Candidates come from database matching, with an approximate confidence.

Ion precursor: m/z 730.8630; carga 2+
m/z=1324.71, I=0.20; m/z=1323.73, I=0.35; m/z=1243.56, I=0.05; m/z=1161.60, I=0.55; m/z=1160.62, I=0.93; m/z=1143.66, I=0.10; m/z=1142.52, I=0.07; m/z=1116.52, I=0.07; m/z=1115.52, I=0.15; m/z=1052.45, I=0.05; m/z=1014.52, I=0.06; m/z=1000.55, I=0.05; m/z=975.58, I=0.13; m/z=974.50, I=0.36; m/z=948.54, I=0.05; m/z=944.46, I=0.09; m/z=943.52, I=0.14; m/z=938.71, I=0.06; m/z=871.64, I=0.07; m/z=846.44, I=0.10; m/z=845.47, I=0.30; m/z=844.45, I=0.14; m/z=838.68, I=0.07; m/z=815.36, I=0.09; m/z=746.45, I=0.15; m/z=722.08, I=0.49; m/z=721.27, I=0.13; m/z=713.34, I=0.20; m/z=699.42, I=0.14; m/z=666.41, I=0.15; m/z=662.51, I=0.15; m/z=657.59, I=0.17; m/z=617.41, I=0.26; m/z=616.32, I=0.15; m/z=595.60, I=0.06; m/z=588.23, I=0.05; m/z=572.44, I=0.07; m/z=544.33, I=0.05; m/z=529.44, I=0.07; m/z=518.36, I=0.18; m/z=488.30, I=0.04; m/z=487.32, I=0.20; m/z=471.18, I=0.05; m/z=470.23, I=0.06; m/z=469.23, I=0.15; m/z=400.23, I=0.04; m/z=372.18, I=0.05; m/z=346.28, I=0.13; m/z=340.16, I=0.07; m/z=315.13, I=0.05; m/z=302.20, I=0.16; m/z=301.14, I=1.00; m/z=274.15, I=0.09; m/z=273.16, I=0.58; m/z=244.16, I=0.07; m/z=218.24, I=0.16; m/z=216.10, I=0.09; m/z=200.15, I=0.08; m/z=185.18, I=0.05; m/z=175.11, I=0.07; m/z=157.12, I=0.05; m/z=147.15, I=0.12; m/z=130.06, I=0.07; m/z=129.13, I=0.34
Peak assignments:
| m/z | ion |
|---|---|
| 301.14 | b2 |
| 1160.62 | y10 |
| 273.16 | a2 |
| 1161.60 | y10 isotope |
| 722.08 | p-H2O++ |
| 974.50 | y9 |
| 1323.73 | y11 |
| 129.13 | y1-H2O |
| 845.47 | y8 |
| 617.41 | y6 |
| 1324.71 | y11 isotope |
| 487.32 | b3 |
| 518.36 | y5 |
| 218.24 | y2 |
| 662.51 | y11++ |
| 616.32 | b4 |
| 469.23 | b3-H2O |
| 1115.52 | b9 |
| 746.45 | y7 |
| 943.52 | b7 |
| 844.45 | b6 |
| 346.28 | y3 |
| 975.58 | y9 isotope |
| 147.15 | y1 |
| 846.44 | y8 isotope |
| 1143.66 | y10-NH3 |
| 944.46 | b7 isotope |
| 200.15 | y2-H2O |
| 1116.52 | b9 isotope |
| 1000.55 | b8 |
| 588.23 | a4 |
| 1243.56 | b10 |
| 488.30 | b3 isotope |
Likeliest peptide: HYWEVEVGDKAK
Estimated confidence: 0.99
Molecular formula: C67H97N17O20; Intensity explained: 76%; Bond coverage: 11 of 11; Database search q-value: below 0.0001; Species: Mus musculus; Order not fixed by the main ion series: none

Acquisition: The sample was prepared from Mus musculus. Experimental condition: strain: TX1072 female embryonic stem cell line or derived clone; material: embryonic stem cell nuclear extract; extract: anti-FLAG immunoprecipitation, on-bead digest. Proteins were subjected to digestion with trypsin. Instrument and fragmentation method: Orbitrap Fusion, HCD. Expect fragment mass errors of up to 0.5 m/z.